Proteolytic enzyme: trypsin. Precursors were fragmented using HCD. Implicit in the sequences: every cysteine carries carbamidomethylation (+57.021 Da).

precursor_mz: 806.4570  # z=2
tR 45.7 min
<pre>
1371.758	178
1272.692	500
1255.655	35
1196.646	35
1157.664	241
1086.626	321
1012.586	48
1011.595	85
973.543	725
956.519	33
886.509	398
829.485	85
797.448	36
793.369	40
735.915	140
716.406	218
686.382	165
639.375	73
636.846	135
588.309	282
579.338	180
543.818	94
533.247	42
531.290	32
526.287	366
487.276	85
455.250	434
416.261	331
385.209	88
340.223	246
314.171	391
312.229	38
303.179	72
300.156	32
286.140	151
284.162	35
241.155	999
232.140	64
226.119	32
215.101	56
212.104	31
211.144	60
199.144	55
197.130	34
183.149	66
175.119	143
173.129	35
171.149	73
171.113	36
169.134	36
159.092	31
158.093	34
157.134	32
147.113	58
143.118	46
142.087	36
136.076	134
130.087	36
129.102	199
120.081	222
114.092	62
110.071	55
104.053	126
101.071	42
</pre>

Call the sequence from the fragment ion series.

Since the precursor at m/z 806.4570 has charge 2+, its neutral mass is 1610.899 Da.

Series: y; read from: C-terminus; start: water plus a proton (19.018):
y1 175.119: +156.101 = R
y2 232.140: +57.021 = G
y3 303.179: +71.039 = A
y4 416.261: +113.082 = L/I
y5 531.290: +115.029 = D
y6 588.309: +57.019 = G
y7 716.406: +128.097 = K
y8 829.485: +113.079 = L/I
y9 886.509: +57.024 = G
y10 973.543: +87.034 = S
y11 1086.626: +113.083 = L/I
y12 1157.664: +71.038 = A
y13 1272.692: +115.028 = D
y14 1371.758: +99.066 = V
Mass difference, last y ion to MH+: 240.15 = a stretch of undetermined residues

In the b series, reading runs from the N-terminus and begins at a proton (1.007):
b1 142.087: +141.080 = V with the terminal +42.01
b2 241.155: +99.068 = V
b3 340.223: +99.068 = V
b4 455.250: +115.027 = D
b5 526.287: +71.037 = A
b6 639.375: +113.088 = L/I
b? 1196.646: +557.271 = a stretch of undetermined residues

Record: peptide [Acetyl]-VVVDALSGLKGDLAGR, matched; mass 1610.899 Da, calculated. Note that the steps do not separate L from I.

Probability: 99%
Annotated peaks:
| m/z | ion |
|---|---|
| 241.155 | b2+ |
| 973.543 | y10+ |
| 1272.692 | y13+ |
| 455.250 | b4+ |
| 886.509 | y9+ |
| 314.171 | VVD internal |
| 526.287 | b5+ |
| 416.261 | y4+ |
| 1086.626 | y11+ |
| 588.309 | y6+ |
| 340.223 | b3+ |
| 1157.664 | y12+ |
| 716.406 | y7+ |
| 579.338 | y12++ |
| 1371.758 | y14+ |
| 686.382 | y14++ |
| 286.140 | VDA internal |
| 175.119 | y1+ |
| 735.915 | y15++ |
| 636.846 | y13++ |
| 543.818 | y11++ |
| 385.209 | VVDA internal |
| 487.276 | y10++ |
| 829.485 | y8+ |
| 639.375 | b6+ |
| 171.149 | VV-CO internal |
| 303.179 | y3+ |
| 232.140 | y2+ |
| 114.092 | a1+ |
| 215.101 | VD internal |
| 199.144 | VV internal |
| 143.118 | GL-CO internal |
| 312.229 | a3+ |
| 142.087 | b1+ |
| 171.113 | GL internal |
| 797.448 | precursor-H2O++ |
| 1255.655 | y13-NH3+ |
| 1196.646 | b12+ |
| 158.093 | y1-NH3+ |
| 956.519 | y10-NH3+ |
| 300.156 | DAL internal |
| 531.290 | y5+ |